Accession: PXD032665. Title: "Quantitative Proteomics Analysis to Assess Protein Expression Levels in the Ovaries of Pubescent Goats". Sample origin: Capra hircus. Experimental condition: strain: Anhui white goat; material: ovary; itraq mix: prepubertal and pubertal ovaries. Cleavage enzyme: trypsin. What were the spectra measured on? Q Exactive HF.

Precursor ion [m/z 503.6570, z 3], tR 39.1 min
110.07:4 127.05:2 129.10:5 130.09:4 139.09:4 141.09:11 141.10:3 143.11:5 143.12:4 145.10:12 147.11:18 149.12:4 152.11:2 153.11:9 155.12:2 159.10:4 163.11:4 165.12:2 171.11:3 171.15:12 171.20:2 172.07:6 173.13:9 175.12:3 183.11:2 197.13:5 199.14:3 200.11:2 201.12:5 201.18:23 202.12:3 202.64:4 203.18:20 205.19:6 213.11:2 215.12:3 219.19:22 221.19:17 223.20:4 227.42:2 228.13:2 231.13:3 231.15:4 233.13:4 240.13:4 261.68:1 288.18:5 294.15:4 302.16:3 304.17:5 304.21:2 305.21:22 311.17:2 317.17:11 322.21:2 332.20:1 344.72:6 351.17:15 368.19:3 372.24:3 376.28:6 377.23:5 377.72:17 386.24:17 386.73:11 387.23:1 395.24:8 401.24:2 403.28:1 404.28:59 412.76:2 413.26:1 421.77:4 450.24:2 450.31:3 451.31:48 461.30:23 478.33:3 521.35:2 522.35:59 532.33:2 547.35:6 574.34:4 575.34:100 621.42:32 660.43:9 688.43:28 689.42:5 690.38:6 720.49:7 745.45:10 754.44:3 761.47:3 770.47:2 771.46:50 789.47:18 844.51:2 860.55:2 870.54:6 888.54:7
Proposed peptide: (itraq8)-VGNLTVVAK(itraq8)
Probability: 99%
Modified residues: an iTRAQ 8-plex tag on the N-terminus and an iTRAQ 8-plex tag on K9
Elemental formula: C54[13C]14H121N17[15N]2O18
Matched intensity: 56%
Neutral mass: 1507.949 Da
Peak labels: 451.31 y1; 522.35 y2; 261.68 y2^2+; 621.42 y3; 720.49 y4; 404.28 b1; 461.30 b2; 575.34 b3; 688.43 b4; 789.47 b5; 888.54 b6; 771.46 b5-H2O; 870.54 b6-H2O; 376.28 a1; 547.35 a3; 660.43 a4; 860.55 a6; 143.12 internal-VA-CO; 171.11 internal-VA; 171.15 internal-VV-CO; 172.07 internal-GN; 173.13 internal-TV-CO; 183.11 internal-TV-H2O; 199.14 internal-VV; 201.12 internal-TV; 228.13 internal-NL; 305.21 whole tag